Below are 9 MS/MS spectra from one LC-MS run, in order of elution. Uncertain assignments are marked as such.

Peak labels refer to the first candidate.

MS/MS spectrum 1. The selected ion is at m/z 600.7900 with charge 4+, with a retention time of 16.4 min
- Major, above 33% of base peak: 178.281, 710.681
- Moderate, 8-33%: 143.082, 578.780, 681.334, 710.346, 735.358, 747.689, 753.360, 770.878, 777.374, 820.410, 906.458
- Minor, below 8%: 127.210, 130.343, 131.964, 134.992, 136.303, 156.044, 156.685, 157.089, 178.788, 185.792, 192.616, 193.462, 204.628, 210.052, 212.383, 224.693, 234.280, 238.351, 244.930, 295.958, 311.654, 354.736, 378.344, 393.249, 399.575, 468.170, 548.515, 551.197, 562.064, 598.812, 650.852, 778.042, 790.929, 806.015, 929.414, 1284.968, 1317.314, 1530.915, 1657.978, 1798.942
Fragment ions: y20+++ isotope = 710.68; y21+++ = 753.36; y14++ = 770.88; y20+++ = 710.35; y19+++ = 681.33; y15++ = 820.41; b2 = 143.08; y13++ = 735.36; y17++ = 906.46; y10++ = 598.81
Ranked matches:
1. AAESTETAVADSASNKHEANQIR (0.90)
Protein's organism: Bacillus subtilis

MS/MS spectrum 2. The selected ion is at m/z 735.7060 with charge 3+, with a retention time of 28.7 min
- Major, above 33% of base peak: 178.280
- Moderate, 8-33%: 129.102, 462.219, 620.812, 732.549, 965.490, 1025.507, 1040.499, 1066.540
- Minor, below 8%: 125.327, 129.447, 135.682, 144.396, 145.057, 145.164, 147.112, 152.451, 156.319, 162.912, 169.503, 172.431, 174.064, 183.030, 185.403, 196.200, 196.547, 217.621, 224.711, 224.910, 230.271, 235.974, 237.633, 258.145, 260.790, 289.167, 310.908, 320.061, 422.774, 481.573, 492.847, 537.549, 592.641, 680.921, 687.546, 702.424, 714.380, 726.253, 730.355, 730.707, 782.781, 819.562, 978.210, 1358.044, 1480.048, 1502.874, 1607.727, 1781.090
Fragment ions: y8 = 965.49; a2 = 129.10; y9 = 1066.54; y4 = 462.22; b12++ = 620.81; b10 = 1040.50; a3 = 258.15; y1 = 147.11
Ranked matches:
1. GVEERPDGVTVTFEVKGEEK (0.90)
Protein's organism: Bacillus subtilis

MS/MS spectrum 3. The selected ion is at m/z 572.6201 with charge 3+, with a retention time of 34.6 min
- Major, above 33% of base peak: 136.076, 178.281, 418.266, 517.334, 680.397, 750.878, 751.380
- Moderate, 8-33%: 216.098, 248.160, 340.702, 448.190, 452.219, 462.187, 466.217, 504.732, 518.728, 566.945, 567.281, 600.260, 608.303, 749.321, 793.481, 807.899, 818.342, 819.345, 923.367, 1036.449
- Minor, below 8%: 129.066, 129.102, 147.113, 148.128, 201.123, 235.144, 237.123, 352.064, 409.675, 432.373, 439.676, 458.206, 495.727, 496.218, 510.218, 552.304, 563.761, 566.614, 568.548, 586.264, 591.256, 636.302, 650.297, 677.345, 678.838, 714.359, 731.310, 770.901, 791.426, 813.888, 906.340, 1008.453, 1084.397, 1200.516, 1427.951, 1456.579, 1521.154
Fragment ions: y6 = 680.40; y5 = 517.33; y12++ isotope = 751.38; y4 = 418.27; y12++ = 750.88; Imm-Y = 136.08; b7 = 923.37; y2 = 248.16; b2 = 216.10; b8 = 1036.45; y7 = 793.48; y13++ = 807.90; y6++ = 340.70; b7++ = 462.19; precursor-NH3+++ isotope = 567.28; b6 = 749.32; b9++ = 600.26; b8++ = 518.73; precursor-NH3+++ = 566.95; y1 = 147.11; b7-NH3 = 906.34; b8-NH3++ = 510.22; y11++ = 677.35; precursor-H2O+++ = 566.61; a8 = 1008.45; b6-H2O = 731.31; b9-H2O++ = 591.26; y1-H2O = 129.10; y4-NH3++ = 201.12
Ranked matches:
1. TNFRDDC[+71.0371]LYVGITK (0.90)
Protein's organism: Bacillus subtilis

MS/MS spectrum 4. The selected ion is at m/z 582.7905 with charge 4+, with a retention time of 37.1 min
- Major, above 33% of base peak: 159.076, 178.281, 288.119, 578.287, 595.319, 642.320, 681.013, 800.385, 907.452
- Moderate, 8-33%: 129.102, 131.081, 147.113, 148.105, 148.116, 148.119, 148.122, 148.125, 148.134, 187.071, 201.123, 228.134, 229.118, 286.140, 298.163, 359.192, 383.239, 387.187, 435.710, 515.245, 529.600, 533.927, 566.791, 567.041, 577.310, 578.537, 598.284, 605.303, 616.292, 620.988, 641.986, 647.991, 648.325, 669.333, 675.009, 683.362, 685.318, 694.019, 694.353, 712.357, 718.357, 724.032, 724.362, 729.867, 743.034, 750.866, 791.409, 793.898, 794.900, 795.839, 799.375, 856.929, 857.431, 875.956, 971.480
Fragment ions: y5 = 595.32; b3 = 288.12; b2 = 159.08; precursor-H2O++++ = 578.29; y18+++ = 681.01; y14++ = 800.39; y16++ = 907.45; precursor-NH3++++ = 578.54; y17+++ isotope = 648.33; a2 = 131.08; y20+++ = 743.03; y14+++ = 533.93; y1-H2O = 129.10; internal-VQ = 228.13; y5++ = 298.16; b4 = 387.19; y7 = 799.38; y17+++ = 647.99; y15++ isotope = 857.43; internal-EV-CO = 201.12; internal-GE = 187.07; y17++ = 971.48; b13++ = 729.87; b6 = 616.29; a4 = 359.19; precursor-CH4SO++++ isotope = 567.04; b15++ = 793.90; y16+++ = 605.30; y8++ = 435.71; b5 = 515.25; b6-H2O = 598.28; y5-H2O = 577.31; y19+++ = 724.03; internal-EV = 229.12; internal-GEV = 286.14; precursor-CH4SO++++ = 566.79; y15++ = 856.93; y1 = 147.11; y3 = 383.24; b7-NH3 = 712.36
Ranked matches:
1. TGEVQTLTEKIEEAGM[Oxidation]PDHVK (0.99)
Protein's organism: Bacillus subtilis

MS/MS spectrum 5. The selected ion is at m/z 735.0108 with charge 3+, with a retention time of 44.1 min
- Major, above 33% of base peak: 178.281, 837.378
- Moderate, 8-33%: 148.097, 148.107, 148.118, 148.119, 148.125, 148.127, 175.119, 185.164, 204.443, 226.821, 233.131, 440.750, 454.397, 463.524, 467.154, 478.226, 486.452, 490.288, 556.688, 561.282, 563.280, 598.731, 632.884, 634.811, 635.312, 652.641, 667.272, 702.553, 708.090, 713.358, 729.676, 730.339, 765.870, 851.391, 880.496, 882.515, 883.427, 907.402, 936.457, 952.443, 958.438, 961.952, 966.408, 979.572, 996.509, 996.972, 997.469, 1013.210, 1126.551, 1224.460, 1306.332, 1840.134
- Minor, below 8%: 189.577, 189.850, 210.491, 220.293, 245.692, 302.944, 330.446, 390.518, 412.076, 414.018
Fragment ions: -
Ranked matches: unknown

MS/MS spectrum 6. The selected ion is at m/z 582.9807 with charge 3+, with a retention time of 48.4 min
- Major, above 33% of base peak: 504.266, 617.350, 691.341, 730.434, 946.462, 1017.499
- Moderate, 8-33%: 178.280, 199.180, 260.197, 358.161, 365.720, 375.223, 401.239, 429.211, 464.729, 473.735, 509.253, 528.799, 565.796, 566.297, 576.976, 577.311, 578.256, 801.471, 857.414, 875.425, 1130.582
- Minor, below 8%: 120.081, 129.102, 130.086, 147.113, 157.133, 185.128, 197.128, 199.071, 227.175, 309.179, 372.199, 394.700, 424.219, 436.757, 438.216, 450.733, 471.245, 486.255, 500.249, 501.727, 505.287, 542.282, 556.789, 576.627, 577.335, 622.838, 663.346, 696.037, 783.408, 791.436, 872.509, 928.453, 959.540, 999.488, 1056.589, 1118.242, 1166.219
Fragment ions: -
Ranked matches: unassigned

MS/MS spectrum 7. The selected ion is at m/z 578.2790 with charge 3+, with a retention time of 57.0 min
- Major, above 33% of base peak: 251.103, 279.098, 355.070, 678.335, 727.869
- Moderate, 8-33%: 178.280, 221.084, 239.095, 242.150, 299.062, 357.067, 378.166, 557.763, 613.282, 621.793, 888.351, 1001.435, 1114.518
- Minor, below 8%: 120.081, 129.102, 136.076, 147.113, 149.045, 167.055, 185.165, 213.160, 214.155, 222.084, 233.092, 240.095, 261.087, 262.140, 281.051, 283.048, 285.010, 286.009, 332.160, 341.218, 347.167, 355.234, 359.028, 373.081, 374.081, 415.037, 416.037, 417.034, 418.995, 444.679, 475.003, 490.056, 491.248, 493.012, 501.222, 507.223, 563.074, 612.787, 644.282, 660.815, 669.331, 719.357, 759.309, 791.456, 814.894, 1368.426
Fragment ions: a2 = 251.10; y12++ = 727.87; y11++ = 678.34; b2 = 279.10; y10++ = 621.79; b3 = 378.17; y7 = 888.35; internal-LQ = 242.15; y9++ = 557.76; y9 = 1114.52; y10-NH3++ = 613.28; y8 = 1001.44; y10-H2O++ = 612.79; Imm-Y = 136.08; internal-LQL = 355.23; y6 = 759.31; y5 = 644.28; internal-VLQ = 341.22; internal-VL-CO = 185.17; y11-H2O++ = 669.33; y12-NH3++ = 719.36; y1 = 147.11; y8++ = 501.22; y4 = 507.22; y1-H2O = 129.10; internal-VL = 213.16; y7++ = 444.68; b2-H2O = 261.09; internal-LQ-CO = 214.16; b4 = 491.25; y2 = 262.14
Ranked matches:
1. DYVLQLLEDHC[+71.0371]ADK (0.90)
Protein's organism: Bacillus subtilis

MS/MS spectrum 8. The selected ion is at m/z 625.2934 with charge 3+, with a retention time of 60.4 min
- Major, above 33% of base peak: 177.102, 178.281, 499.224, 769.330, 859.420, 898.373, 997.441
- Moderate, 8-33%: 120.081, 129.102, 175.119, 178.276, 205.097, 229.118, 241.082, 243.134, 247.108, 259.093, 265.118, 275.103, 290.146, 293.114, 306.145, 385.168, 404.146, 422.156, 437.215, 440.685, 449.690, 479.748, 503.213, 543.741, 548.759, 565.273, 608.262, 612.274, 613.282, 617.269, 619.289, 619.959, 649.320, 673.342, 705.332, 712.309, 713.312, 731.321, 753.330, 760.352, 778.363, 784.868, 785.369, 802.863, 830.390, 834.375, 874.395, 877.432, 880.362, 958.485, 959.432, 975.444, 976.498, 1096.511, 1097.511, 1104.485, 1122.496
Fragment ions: y7 = 898.37; y6 = 769.33; a2 = 177.10; y8 = 997.44; b8-H2O = 859.42; y8++ = 499.22; y4 = 565.27; y3 = 437.22; b8 = 877.43; b7-H2O = 760.35; Imm-F = 120.08; y9++ = 548.76; precursor-H2O+++ = 619.29; y7-CH4SO = 834.38; y7++ = 449.69; b7 = 778.36; y6-CH4SO = 705.33; y10++ = 613.28; b2 = 205.10; y7-H2O = 880.36; internal-EV = 229.12; y6++ = 385.17; y1 = 175.12; y2 = 290.15; b3 = 306.15; b6 = 649.32; y13++ isotope = 785.37; b9-H2O = 958.49; y9 isotope = 1097.51; y7-H2O++ = 440.69; y9 = 1096.51; y5 = 712.31; y13++ = 784.87; b9 = 976.50; internal-EL = 243.13
Ranked matches:
1. GFTTELEVVEGM[Oxidation]QFDR (0.99)

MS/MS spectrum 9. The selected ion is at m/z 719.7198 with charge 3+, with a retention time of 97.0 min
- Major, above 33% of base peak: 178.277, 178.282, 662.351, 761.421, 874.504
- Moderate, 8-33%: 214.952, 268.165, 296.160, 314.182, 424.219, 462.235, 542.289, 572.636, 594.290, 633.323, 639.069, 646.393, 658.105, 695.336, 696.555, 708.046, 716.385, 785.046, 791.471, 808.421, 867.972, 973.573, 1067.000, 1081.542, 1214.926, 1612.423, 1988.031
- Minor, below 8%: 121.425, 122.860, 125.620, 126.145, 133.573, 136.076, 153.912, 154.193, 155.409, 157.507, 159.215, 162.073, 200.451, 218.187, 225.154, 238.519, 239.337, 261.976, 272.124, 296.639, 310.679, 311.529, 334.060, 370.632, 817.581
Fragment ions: y7 = 874.50; y6 = 761.42; y5 = 662.35; b4 = 424.22; a3 = 268.17; b8-H2O = 808.42; y3 = 462.24; b6-H2O = 594.29; y8 = 973.57; b7-H2O = 695.34; b3 = 296.16
Ranked matches:
1. [Gln->pyro-Glu]-QAIQSTTIAGETVIVSIWEK (0.90)
Protein's organism: Bacillus subtilis

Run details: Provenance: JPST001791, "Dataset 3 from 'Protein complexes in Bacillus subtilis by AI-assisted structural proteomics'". Taxon: Bacillus subtilis subsp. subtilis str. 168. Conditions of this sample: strain: 168; material: cells, soluble proteome; treatment: in-cell crosslinking with DSSO; extract: crosslinked peptides enriched by cation exchange and size exclusion chromatography. Proteolysis: trypsin. The mass spectrometer used for acquisition was Orbitrap Fusion Lumos.